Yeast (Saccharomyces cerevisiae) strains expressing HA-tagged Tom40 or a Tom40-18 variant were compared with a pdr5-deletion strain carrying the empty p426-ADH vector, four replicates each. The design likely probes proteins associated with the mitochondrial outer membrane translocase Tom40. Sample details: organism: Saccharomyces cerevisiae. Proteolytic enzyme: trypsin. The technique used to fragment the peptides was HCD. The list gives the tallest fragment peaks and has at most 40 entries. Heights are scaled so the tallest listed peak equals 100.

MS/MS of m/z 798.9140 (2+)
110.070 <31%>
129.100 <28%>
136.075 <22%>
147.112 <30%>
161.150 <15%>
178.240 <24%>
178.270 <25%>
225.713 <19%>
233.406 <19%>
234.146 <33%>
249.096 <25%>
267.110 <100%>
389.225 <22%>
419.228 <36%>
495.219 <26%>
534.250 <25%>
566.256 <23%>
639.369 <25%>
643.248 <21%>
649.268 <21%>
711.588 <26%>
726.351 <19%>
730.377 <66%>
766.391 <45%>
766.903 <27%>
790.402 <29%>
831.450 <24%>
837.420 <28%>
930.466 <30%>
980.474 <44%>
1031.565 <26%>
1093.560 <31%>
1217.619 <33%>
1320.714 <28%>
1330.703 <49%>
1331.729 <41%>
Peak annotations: 110.070: imm H, 129.100: y1-H2O, 147.112: y1, 234.146: y2, 249.096: b2-H2O, 267.110: b2, 495.219: b4, 566.256: b5, 730.377: y14²⁺, 790.402: prec-NH3²⁺, 831.450: y8, 837.420: b8, 1031.565: y10, 1217.619: y12, 1330.703: y13
ID: HEIDATVAQGVEISK
Estimated confidence: 0.99
Molecular formula: C68H113N19O25
Share of listed intensity explained: 49%